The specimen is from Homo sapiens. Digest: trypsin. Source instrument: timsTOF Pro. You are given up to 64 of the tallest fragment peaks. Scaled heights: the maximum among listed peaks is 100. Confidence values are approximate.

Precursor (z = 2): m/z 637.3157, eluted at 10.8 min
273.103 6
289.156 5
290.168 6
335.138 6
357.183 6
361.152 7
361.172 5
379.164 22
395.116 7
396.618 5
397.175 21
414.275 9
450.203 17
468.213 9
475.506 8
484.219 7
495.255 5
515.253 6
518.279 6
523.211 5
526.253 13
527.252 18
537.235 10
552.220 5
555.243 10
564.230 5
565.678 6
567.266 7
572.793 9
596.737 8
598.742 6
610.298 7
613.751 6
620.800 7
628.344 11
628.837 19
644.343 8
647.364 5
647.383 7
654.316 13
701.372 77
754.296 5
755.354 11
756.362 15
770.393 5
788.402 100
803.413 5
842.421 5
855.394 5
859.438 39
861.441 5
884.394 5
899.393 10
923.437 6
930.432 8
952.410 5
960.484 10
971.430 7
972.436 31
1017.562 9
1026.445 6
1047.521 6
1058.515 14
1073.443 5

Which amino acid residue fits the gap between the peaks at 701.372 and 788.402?
The residue mass of serine (S) is 87.032, which matches the gap of 87.030.

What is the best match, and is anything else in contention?
EPSTASGGGQLNR
Match probability: 0.99

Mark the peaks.
289.156 (y2), 644.343 (y6), 701.372 (y7), 788.402 (y8), 859.438 (y9), 960.484 (y10), 1047.521 (y11), 572.793 (y12^2), 770.393 (y8-H2O), 842.421 (y9-NH3), 515.253 (y11-H2O^2), 397.175 (b4-H2O), 468.213 (b5-H2O), 555.243 (b6-H2O)

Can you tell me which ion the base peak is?
m/z 788.402 corresponds to y8, i.e. the last 8 residues (SGGGQLNR), charge 1+.

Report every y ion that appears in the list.
y2, y6, y7, y8, y9, y10, y11 and y12.